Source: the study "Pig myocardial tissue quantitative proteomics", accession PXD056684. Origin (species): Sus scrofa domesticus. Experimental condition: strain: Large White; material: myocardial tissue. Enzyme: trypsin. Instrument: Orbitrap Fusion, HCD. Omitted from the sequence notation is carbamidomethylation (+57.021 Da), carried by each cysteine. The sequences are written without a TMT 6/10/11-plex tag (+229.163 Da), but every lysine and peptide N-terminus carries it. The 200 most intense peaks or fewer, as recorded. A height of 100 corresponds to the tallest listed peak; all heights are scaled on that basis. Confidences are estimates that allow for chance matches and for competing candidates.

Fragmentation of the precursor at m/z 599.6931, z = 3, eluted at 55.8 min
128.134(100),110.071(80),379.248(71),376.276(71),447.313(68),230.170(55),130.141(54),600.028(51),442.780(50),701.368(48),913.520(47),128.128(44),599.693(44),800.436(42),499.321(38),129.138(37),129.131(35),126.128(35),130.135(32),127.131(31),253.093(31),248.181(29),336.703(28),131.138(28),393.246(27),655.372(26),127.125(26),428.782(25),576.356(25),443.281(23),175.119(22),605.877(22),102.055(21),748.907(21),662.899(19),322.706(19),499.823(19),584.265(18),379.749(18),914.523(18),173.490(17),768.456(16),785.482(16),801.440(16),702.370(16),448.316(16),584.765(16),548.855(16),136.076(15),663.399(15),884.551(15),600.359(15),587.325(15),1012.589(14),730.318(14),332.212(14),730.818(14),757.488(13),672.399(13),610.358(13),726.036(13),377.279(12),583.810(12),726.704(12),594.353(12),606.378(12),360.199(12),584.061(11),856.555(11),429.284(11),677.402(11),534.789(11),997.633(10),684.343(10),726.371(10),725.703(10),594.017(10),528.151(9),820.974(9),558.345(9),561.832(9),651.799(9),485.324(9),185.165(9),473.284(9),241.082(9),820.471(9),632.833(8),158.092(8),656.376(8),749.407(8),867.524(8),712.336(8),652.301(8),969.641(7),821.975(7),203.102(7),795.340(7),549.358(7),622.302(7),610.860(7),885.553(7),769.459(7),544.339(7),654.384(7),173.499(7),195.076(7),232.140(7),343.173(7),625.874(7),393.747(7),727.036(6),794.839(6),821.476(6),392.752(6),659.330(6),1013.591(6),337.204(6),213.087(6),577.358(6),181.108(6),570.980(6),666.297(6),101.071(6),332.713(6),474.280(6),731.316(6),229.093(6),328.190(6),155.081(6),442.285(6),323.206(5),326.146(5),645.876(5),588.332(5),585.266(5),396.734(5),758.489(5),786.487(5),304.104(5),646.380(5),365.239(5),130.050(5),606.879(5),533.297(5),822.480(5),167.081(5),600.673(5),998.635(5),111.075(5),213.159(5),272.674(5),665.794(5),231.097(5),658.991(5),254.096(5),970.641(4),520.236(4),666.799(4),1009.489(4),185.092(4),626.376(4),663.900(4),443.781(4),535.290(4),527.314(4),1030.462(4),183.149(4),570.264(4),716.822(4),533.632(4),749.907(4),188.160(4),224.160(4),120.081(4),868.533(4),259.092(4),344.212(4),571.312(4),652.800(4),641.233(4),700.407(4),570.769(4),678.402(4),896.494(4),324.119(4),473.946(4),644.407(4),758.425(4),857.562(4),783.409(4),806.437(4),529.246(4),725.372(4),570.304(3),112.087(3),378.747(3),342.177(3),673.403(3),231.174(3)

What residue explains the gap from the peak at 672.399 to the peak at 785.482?
The two peaks differ by 113.083; this matches leucine or isoleucine (L/I), residue mass 113.084.

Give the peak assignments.
imm(Q) at 101.071, imm(R-NH3) at 112.087, tag reporter at 126.128, tag reporter at 127.125, tag reporter at 127.131, tag reporter at 128.128, tag reporter at 128.134, tag reporter at 129.131, tag reporter at 129.138, tag reporter at 130.135, tag reporter at 130.141, tag reporter at 131.138, y1-NH3 at 158.092, y1 at 175.119, cleaved tag at 230.170, cleaved tag isotope at 231.174, y2 at 232.140, b3++ at 272.674, b4-NH3++ at 328.190, b4++ at 336.703, b4++ isotope at 337.204, internal NNI at 342.177, y3-NH3 at 343.173, y3 at 360.199, b5++ at 393.246, b5++ isotope at 393.747, b6++ at 442.780, b6++ isotope at 443.281, b6++ 2nd isotope at 443.781, y4 at 473.284, b7++ at 499.321, b7++ isotope at 499.823, b3-NH3 at 527.314, b3 at 544.339, b8++ at 548.855, b8++ isotope at 549.358, y5-NH3 at 570.304, y5 at 587.325, y5 isotope at 588.332, parent-NH3+++ at 594.017, parent-NH3+++ isotope at 594.353, parent+++ at 599.693, parent+++ isotope at 600.028, parent+++ 2nd isotope at 600.359, b9++ at 605.877, b9++ isotope at 606.378, b9++ 2nd isotope at 606.879, a4 at 644.407, b4-H2O at 654.384, b4-NH3 at 655.372, b4-NH3 isotope at 656.376, b10++ at 662.899, b10++ isotope at 663.399, b10++ 2nd isotope at 663.900, b4 at 672.399, b4 isotope at 673.403, y6-NH3 at 684.343, y6 at 701.368, y6 isotope at 702.370, a5 at 757.488, a5 isotope at 758.489, b5-NH3 at 768.456, b5-NH3 isotope at 769.459, y7-NH3 at 783.409, b5 at 785.482, b5 isotope at 786.487, y7 at 800.436, y7 isotope at 801.440, a6 at 856.555, a6 isotope at 857.562, b6-NH3 at 867.524, b6-NH3 isotope at 868.533, b6 at 884.551, b6 isotope at 885.553, y8-NH3 at 896.494, y8 at 913.520, y8 isotope at 914.523, a7 at 969.641, a7 isotope at 970.641, b7 at 997.633, b7 isotope at 998.635, y9 at 1012.589, y9 isotope at 1013.591

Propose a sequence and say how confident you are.
1) RTGQIVLVNNIQGR 0.99